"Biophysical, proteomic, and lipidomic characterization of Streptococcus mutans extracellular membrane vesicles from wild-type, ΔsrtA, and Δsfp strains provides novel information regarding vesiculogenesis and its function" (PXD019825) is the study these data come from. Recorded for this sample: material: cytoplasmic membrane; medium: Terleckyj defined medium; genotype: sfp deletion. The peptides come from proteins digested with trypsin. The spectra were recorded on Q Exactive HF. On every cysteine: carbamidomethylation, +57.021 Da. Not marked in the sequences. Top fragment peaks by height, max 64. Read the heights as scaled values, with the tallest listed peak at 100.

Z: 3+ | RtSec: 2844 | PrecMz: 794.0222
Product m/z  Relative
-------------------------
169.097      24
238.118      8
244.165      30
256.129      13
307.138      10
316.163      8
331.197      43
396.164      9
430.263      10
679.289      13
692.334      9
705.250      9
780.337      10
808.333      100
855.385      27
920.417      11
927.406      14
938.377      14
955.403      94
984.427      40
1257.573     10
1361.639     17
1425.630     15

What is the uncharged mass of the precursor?
Computed: 2379.045 Da. Method: (m/z − 1.00728) × 3.

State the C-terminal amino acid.
K, lysine.

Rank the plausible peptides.
HQGNNQEFPASSVEYM[Oxidation]DVSPK
Estimated probability: 99%

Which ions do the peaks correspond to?
169.10	internal-PA
238.12	internal-PAS-H2O
244.17	y2
256.13	internal-PAS
316.16	internal-FPA
331.20	y3
396.16	b7-NH3²⁺
430.26	y4
679.29	b6
692.33	y6
780.34	a7
808.33	b7
855.39	y7
927.41	a8
938.38	b8-NH3
955.40	b8
984.43	y8
1257.57	y11
1425.63	y13

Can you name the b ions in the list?
b6, b7 and b8.

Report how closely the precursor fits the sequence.
The calculated value is m/z 794.0219, and the resulting error is +0.4 ppm.

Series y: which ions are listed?
y2, y3, y4, y6, y7, y8, y11 and y13.